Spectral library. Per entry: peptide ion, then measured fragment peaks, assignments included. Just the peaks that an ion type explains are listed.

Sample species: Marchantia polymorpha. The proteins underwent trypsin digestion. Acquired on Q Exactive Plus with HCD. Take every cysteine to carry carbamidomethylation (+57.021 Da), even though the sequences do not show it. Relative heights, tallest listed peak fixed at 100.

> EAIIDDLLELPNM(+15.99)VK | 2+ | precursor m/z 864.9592
102.055 12 a1
129.102 22 y1-H2O
130.086 13 y1-NH3
147.112 35 y1
173.091 16 a2
183.075 19 b2-H2O
201.086 89 b2
314.169 49 b3
344.144 24 internal IDD
457.228 16 internal IIDD
540.309 32 y5-CH4SO
604.310 100 y5
639.294 15 b6-H2O
653.393 12 y6-CH4SO
657.301 17 b6
717.395 38 y6
770.394 12 b7
846.430 42 y7
959.522 27 y8
1238.651 14 y11-CH4SO
1302.654 31 y11
1415.715 16 y12
Posterior probability: 0.99

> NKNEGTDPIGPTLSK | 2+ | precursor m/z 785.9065
129.102 58 y1-H2O
147.112 11 y1
213.086 12 internal DP
226.118 45 b2-NH3
234.144 23 y2
243.144 33 b2
357.186 13 b3
469.202 12 b4-NH3
486.228 21 b4
545.328 26 y5
602.350 61 y6
728.877 20 y14++
759.322 36 b7
776.889 12 precursor-H2O++
777.384 36 precursor-NH3++
812.487 100 y8
969.454 24 b9
1026.469 13 b10
1085.571 38 y11
1214.608 37 y12
1328.660 49 y13
Posterior probability: 0.99

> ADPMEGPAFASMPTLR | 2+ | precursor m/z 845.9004
120.081 18 immonium F
175.118 18 y1
187.070 6 b2
199.107 9 internal PT
201.105 25 internal PM-CO
229.100 36 internal PM
284.123 23 b3
358.142 46 internal PME
415.164 24 b4
486.303 32 y4
526.193 6 b5-H2O
544.203 22 b5
545.786 9 y10++
583.254 6 internal PMEGPA
601.229 17 b6
617.338 6 y5
704.375 23 y6
743.862 10 y14-H2O++
752.866 83 y14++
775.412 39 y7
916.381 6 b9
922.482 27 y8
993.505 7 y9
1090.569 67 y10
1147.591 100 y11
1276.629 42 y12
Posterior probability: 0.99

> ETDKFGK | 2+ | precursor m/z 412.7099
102.055 13 a1
129.102 64 y1-H2O
130.086 11 y1-NH3
147.113 17 y1
186.124 9 y2-H2O
204.134 25 y2
231.639 7 y4-NH3++
351.201 25 y3
403.705 100 precursor-H2O++
479.299 11 y4
594.322 17 y5
603.276 8 b5-H2O
695.365 8 y6
Posterior probability: 0.99

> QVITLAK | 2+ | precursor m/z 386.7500
101.071 7 a1
129.102 65 y1-H2O
130.086 47 y1-NH3
147.113 100 y1
200.139 48 a2
210.124 19 b2-H2O
211.108 12 b2-NH3
218.149 59 y2
228.134 25 b2
273.186 11 y5++
323.207 7 b3-H2O
331.234 31 y3
377.744 90 precursor-H2O++
424.254 16 b4-H2O
425.240 10 b4-NH3
432.281 76 y4
537.337 13 b5-H2O
545.365 58 y5
644.431 6 y6
Posterior probability: 0.99